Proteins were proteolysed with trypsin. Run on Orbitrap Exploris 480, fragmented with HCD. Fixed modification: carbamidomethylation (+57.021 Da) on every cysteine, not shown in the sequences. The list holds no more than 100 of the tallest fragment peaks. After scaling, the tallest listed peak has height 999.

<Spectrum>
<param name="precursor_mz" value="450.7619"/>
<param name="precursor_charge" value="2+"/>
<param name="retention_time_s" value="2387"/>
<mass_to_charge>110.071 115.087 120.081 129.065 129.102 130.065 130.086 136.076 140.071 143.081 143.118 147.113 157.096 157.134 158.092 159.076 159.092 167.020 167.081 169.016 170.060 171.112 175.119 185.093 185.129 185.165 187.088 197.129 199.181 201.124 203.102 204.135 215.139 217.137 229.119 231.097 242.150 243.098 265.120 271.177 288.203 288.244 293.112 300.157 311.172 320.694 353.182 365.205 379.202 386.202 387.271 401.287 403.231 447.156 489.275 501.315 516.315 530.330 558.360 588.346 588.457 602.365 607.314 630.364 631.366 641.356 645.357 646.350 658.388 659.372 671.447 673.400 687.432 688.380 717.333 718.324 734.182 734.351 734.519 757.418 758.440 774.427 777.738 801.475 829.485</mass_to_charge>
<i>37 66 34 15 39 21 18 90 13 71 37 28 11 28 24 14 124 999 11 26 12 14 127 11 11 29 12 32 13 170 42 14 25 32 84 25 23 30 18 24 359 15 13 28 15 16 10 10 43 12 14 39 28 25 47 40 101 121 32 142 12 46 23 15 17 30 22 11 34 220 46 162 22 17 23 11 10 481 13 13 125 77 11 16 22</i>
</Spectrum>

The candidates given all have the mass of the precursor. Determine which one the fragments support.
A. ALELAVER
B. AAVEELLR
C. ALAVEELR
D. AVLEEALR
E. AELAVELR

Which one? B, AAVEELLR.

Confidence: 99%
Labelled peaks: a2 (115.09) | b2 (143.08) | y1-17 (158.09) | y1 (175.12) | b3 (242.15) | y2-17 (271.18) | y2 (288.20) | int. AVE (300.16) | b4-18 (353.18) | y3 (401.29) | y4 (530.33) | y5-18 (641.36) | y5 (659.37) | y6 (758.44) | y7 (829.49)
Likely co-fragmented peptide: GAWSNVLR [z=2] - b2 (129.07) | y3 (387.27) | y4 (501.32) | y5 (588.35) | y6 (774.43)